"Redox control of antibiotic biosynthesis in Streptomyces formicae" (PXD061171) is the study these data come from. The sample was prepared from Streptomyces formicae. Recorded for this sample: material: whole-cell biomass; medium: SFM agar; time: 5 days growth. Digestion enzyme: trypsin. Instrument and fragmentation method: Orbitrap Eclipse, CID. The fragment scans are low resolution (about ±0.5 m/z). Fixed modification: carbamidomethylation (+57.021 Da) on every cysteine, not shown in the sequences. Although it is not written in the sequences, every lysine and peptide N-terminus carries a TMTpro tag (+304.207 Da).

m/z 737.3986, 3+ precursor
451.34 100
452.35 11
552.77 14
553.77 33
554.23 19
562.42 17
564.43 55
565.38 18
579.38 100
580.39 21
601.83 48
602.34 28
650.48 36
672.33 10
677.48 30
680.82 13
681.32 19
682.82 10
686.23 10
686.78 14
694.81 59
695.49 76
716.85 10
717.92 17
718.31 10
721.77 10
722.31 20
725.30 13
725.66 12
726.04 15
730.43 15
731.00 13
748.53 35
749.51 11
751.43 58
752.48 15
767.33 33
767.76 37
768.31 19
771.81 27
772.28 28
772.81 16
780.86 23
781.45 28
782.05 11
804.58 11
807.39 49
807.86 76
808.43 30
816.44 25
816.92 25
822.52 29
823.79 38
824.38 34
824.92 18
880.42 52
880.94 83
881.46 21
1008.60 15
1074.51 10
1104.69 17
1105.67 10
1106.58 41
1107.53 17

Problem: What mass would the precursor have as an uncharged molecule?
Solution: The expression (m/z − 1.00728) × 3 evaluates to 2209.174 Da.

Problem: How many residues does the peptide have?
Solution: The peptide has 14 residues.

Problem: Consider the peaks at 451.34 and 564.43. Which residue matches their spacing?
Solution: Here the gap is 113.09, a match for leucine or isoleucine (L/I) with its residue mass of 113.08.

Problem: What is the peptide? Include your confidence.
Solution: AAYDHDEPCVAIIK
Confidence: 99%

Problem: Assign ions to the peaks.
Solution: 451.34 y1 | 564.43 y2 | 677.48 y3 | 748.53 y4 | 1104.69 y7 | 552.77 y7(2+) | 725.30 b4 | 1106.58 b7 | 553.77 b7(2+) | 602.34 b8(2+) | 767.76 b11(2+) | 823.79 b12(2+) | 880.94 b13(2+) | 452.35 y1 iso1 | 565.38 y2 iso1 | 749.51 y4 iso1 | 1105.67 y7 iso1 | 1107.53 b7 iso1

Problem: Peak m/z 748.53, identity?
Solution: m/z 748.53 is identified as y4, representing the last 4 residues (AIIK), charge 1+.